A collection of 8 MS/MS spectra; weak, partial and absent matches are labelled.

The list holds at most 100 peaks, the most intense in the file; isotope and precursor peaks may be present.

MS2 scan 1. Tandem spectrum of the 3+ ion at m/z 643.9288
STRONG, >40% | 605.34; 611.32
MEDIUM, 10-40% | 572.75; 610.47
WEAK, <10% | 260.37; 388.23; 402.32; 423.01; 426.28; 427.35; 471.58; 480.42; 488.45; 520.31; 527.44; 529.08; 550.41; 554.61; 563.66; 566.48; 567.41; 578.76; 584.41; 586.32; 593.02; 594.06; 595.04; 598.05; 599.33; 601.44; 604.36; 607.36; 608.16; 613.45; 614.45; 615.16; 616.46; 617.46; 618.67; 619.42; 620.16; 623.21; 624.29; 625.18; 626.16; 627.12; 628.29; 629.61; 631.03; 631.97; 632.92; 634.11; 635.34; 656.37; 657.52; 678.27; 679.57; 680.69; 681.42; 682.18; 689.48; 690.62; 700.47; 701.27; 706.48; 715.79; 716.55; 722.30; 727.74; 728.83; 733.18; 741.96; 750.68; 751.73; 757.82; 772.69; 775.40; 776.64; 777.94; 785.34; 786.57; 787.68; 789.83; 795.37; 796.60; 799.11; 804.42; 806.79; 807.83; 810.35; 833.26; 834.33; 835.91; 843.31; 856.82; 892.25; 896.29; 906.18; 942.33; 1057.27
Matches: {"LDHALSS[+79.9663]PSS[+79.9663]PC[+57.0215]EEIK": "leaning", "LDHALS[+79.9663]SPSS[+79.9663]PC[+57.0215]EEIK": "doubtful", "LDHALSS[+79.9663]PS[+79.9663]SPC[+57.0215]EEIK": "doubtful"}
What each peak is (best match):
m/z 388.23: y6^2+
m/z 529.08: b10-98^2+
m/z 563.66: y9^2+
m/z 611.32: parent-98^3+
m/z 619.42: b6-18
m/z 722.30: b13-98^2+
m/z 775.40: y6
m/z 843.31: b15-98^2+
m/z 892.25: b15^2+

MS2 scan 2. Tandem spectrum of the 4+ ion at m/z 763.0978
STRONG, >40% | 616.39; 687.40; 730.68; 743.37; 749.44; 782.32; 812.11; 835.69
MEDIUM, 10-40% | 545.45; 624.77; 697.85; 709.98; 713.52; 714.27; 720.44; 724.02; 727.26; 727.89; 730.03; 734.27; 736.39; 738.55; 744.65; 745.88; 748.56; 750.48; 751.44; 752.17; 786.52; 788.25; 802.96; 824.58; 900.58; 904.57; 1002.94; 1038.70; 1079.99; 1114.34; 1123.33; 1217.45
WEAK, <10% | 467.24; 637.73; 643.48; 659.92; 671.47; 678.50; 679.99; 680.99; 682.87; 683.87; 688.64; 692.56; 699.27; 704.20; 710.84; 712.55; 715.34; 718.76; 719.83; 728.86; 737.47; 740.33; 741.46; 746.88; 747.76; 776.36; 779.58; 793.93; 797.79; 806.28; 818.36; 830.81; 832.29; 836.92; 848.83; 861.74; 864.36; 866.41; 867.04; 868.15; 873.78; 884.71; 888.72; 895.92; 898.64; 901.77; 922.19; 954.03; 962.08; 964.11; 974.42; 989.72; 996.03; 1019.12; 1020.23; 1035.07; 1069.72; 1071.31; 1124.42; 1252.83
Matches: {"AISVRGDS[+79.9663]EEVS[+79.9663]GAEEEVATSVAAPTTVK": "tentative", "AIS[+79.9663]VRGDSEEVS[+79.9663]GAEEEVATSVAAPTTVK": "doubtful", "AIS[+79.9663]VRGDS[+79.9663]EEVSGAEEEVATSVAAPTTVK": "doubtful"}
What each peak is (best match):
m/z 545.45: y5
m/z 616.39: y6
m/z 687.40: y7
m/z 699.27: b7
m/z 738.55: parent-98^4+
m/z 786.52: y8
m/z 824.58: b15^2+
m/z 866.41: b8
m/z 904.57: b17-98^2+
m/z 974.42: y10
m/z 989.72: b19-98^2+
m/z 1002.94: b18^2+
m/z 1038.70: b19^2+
m/z 1079.99: b20-18^2+
m/z 1217.45: b23^2+

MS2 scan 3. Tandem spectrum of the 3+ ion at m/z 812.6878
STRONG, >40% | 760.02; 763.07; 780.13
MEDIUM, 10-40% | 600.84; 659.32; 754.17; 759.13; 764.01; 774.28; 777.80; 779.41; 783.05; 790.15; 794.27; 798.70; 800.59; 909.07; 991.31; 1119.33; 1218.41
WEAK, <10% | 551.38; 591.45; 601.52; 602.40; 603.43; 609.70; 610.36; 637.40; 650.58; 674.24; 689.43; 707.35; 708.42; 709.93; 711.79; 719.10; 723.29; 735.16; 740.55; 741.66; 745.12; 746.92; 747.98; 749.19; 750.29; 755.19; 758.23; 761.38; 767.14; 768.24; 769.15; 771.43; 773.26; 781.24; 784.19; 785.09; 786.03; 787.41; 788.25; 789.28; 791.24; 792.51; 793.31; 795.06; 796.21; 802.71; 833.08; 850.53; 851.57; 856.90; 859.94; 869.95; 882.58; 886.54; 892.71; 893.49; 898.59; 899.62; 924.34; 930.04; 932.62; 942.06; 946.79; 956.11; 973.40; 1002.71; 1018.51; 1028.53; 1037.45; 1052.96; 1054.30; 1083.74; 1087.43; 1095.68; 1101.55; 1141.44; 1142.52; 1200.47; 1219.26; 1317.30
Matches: {"QLSSS[+79.9663]QGSYTVVQPTDDSLEQS": "doubtful", "QLSS[+79.9663]SQGSYTVVQPTDDSLEQS": "doubtful", "QLS[+79.9663]SSQGSYTVVQPTDDSLEQS": "doubtful", "QLSSSQGSYT[+79.9663]VVQPTDDSLEQS": "doubtful"}
What each peak is (best match):
m/z 600.84: b11-18^2+ or y11-18^2+
m/z 659.32: b12^2+
m/z 723.29: b13^2+ or b14-98^2+
m/z 763.07: b14-18^2+
m/z 768.24: b7
m/z 769.15: b7 iso1
m/z 780.13: parent-98^3+
m/z 793.31: y7
m/z 991.31: y9
m/z 1119.33: y10 or b10
m/z 1218.41: y11 or b11

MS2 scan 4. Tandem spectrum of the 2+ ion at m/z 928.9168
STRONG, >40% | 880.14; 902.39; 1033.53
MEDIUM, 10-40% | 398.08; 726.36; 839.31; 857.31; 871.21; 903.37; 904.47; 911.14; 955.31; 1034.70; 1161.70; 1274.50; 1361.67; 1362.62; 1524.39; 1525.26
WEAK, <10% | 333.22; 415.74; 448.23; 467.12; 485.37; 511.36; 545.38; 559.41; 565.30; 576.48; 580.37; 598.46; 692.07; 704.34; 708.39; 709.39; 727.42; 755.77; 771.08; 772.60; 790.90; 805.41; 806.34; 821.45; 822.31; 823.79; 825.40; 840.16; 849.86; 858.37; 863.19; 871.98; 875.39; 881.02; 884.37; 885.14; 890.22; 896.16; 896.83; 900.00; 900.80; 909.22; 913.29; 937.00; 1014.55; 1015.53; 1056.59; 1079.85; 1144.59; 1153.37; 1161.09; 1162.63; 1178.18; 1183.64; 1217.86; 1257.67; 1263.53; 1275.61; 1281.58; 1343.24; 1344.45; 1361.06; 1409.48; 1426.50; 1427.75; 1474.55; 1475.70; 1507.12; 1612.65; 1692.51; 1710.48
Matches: {"SQS[+79.9663]LSLQMPTQQDWK": "leaning", "S[+79.9663]QSLSLQMPTQQDWK": "doubtful"}
What each peak is (best match):
m/z 333.22: y2
m/z 398.08: b4-98
m/z 448.23: y3
m/z 485.37: b5-98
m/z 565.30: b5-18
m/z 598.46: b6-98
m/z 704.34: y5
m/z 726.36: b7-98
m/z 727.42: b7-98 iso1
m/z 772.60: y13-98^2+
m/z 805.41: y6
m/z 806.34: b7-18
m/z 821.45: y13^2+
m/z 857.31: b8-98
m/z 858.37: b8-98 iso1
m/z 880.14: parent-98^2+
m/z 884.37: y7-18
m/z 902.39: y7
m/z 903.37: y7 iso1
m/z 955.31: b8
m/z 1015.53: y8-18
m/z 1033.53: y8
m/z 1034.70: y8 iso1
m/z 1144.59: y9-17
m/z 1153.37: b10
m/z 1161.70: y9
m/z 1162.63: y9 iso1
m/z 1183.64: b11-98
m/z 1257.67: y10-17
m/z 1263.53: b11-18
m/z 1274.50: y10
m/z 1275.61: y10 iso1
m/z 1281.58: b11
m/z 1361.67: y11
m/z 1362.62: y11 iso1
m/z 1409.48: b12
m/z 1426.50: b13-98
m/z 1524.39: b13
m/z 1525.26: b13 iso1
m/z 1612.65: b14-98

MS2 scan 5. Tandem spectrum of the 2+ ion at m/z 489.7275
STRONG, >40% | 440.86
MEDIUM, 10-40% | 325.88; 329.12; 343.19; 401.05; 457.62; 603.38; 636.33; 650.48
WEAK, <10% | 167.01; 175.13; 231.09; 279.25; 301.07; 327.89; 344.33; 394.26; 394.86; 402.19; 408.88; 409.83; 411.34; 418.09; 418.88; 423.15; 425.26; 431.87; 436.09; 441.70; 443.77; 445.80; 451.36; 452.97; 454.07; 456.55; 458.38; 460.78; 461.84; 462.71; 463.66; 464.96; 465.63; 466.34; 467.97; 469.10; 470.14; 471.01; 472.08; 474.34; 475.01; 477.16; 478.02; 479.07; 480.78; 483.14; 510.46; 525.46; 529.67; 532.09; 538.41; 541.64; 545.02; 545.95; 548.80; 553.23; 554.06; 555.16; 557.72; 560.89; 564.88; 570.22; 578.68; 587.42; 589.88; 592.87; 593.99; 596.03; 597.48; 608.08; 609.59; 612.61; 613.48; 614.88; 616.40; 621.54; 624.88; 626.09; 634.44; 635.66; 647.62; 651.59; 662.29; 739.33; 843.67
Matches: {"M[+15.9949]T[+79.9663]PPLPAR": "leaning"}
What each peak is:
m/z 175.13: y1
m/z 231.09: b2-98
m/z 325.88: y6^2+
m/z 329.12: b2
m/z 343.19: y3
m/z 440.86: parent-98^2+
m/z 456.55: y4
m/z 538.41: b5-98
m/z 636.33: b5
m/z 650.48: y6
m/z 651.59: y6 iso1

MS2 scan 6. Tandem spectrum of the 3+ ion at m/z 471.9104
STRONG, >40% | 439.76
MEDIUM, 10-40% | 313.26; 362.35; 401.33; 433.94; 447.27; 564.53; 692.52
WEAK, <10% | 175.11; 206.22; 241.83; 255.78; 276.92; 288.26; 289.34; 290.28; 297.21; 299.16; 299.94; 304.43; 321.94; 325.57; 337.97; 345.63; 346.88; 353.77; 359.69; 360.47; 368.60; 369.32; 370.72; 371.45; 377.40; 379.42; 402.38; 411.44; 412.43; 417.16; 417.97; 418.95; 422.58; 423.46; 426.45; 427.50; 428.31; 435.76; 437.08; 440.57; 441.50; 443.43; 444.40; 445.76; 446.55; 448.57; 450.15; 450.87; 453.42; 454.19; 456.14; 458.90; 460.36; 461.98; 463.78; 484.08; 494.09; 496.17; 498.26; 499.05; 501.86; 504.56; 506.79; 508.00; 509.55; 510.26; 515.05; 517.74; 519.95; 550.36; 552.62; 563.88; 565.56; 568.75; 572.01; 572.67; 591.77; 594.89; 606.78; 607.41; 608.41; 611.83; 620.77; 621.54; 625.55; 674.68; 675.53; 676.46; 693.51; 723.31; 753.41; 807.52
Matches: not identified

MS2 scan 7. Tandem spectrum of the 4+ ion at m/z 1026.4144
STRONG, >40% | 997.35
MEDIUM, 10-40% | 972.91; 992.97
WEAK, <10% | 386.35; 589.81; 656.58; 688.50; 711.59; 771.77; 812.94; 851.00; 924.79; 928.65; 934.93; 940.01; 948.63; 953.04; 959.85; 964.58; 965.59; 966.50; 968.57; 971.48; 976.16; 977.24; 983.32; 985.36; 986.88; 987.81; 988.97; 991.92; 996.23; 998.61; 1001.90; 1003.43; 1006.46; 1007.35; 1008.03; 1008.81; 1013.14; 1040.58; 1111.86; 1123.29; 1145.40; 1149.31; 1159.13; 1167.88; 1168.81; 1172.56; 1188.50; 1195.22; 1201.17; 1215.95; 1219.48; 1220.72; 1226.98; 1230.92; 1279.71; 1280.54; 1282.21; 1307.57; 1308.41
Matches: unassigned

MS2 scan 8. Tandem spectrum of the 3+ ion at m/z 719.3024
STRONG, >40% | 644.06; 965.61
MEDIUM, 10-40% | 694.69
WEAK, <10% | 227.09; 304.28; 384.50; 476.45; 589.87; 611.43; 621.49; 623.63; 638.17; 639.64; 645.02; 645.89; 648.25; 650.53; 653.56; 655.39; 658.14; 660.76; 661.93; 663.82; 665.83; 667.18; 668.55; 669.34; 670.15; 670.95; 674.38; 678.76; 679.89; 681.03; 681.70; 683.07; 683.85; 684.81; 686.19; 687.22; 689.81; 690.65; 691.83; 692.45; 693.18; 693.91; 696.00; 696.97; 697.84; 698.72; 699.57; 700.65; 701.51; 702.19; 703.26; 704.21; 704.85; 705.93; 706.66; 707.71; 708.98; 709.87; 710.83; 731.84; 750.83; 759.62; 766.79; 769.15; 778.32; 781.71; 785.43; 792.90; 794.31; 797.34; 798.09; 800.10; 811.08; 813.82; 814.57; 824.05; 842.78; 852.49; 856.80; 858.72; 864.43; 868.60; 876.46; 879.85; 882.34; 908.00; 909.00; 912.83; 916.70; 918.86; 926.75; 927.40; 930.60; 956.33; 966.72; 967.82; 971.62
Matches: {"LLPEGEETVES[+79.9663]DDDKDER": "leaning", "LLPEGEET[+79.9663]VESDDDKDER": "doubtful"}
What each peak is (best match):
m/z 644.06: y10^2+ or y16^3+
m/z 694.69: y11^2+
m/z 852.49: y14^2+
m/z 965.61: y16^2+

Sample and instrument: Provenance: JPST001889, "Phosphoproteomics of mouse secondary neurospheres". Taxon: Mus musculus. Digestion protease: trypsin. The data come from LTQ Orbitrap. The fragment scans are low resolution (about ±0.5 m/z).